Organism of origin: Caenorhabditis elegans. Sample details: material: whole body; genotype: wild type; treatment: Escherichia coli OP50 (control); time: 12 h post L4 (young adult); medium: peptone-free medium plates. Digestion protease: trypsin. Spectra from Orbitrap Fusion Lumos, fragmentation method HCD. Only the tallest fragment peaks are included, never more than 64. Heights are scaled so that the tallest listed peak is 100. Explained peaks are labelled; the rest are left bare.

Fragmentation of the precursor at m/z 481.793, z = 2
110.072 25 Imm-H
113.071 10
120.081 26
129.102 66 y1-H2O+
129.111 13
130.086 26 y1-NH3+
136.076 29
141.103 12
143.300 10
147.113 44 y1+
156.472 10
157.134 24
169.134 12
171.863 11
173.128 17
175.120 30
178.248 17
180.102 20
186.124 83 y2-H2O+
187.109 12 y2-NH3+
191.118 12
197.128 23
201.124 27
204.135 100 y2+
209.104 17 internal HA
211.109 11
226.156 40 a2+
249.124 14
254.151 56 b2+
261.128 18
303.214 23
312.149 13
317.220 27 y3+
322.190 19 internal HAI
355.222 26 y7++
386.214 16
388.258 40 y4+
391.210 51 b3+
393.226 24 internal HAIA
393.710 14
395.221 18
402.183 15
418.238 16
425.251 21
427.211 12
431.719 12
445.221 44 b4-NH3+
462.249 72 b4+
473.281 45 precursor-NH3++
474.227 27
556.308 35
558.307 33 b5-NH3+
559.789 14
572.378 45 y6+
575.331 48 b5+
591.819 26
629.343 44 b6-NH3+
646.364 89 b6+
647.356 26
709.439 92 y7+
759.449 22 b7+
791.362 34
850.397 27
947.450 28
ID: [+26.0157]-INHAIAIGK, probability 85%
Modified residues: an acetaldehyde adduct on the N-terminus; Calculated monoisotopic mass: 961.5709 Da; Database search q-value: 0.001; From protein: Pyruvate kinase (pyk-1, B7WNA0); Stretches of unproven order: I1-N2